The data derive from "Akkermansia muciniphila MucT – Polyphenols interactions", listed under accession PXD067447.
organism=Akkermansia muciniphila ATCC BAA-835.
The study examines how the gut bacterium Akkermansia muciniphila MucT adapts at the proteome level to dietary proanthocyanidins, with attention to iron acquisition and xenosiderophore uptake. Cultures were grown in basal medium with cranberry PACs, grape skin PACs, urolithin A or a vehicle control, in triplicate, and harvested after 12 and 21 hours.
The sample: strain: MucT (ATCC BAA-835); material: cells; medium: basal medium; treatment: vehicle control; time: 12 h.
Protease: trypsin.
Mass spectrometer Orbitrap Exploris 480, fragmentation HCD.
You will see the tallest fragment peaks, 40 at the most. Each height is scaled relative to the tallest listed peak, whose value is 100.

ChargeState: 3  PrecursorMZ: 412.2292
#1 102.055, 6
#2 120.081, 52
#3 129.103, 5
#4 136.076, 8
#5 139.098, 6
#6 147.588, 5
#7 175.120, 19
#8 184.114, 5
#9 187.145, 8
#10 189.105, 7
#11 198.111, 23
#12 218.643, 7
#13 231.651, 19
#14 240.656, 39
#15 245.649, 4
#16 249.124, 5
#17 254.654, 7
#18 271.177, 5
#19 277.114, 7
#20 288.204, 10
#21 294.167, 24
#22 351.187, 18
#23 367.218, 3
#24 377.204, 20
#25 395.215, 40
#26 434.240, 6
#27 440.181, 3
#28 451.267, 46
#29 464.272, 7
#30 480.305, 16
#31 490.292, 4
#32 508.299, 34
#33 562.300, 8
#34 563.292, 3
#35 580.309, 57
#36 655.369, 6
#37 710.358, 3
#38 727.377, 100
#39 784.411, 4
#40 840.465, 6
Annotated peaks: 175.120 -> y1 +R; 288.204 -> y2 +L; 451.267 -> y3 +Y; 580.309 -> y4 +E; 727.377 -> y5 +F; 840.465 -> y6 +I; 294.167 -> b2 +RH; 147.588 -> b2++; 395.215 -> b3 +T; 198.111 -> b3++; 508.299 -> b4 +I; 254.654 -> b4++; 655.369 -> b5 +F; 784.411 -> b6 +E; 271.177 -> y2-NH3; 434.240 -> y3-NH3; 562.300 -> y4-H2O; 710.358 -> y5-NH3; 377.204 -> b3-H2O; 189.105 -> b3-H2O++; 490.292 -> b4-H2O; 245.649 -> b4-H2O++; 367.218 -> a3; 480.305 -> a4; 440.181 -> int(FEY); 102.055 -> Imm-E; 120.081 -> Imm-F; 136.076 -> Imm-Y
Peptide call: RHTIFEYLR, probability 0.99
Mods: none; Intensity explained: 80%; Bonds covered: 7 of 8; Protein match: Glycosyl transferase family 51 (Amuc_2122, B2UPQ3); Protein positions: 713-721; Species: Akkermansia muciniphila; Measured neutral mass: 1233.666 Da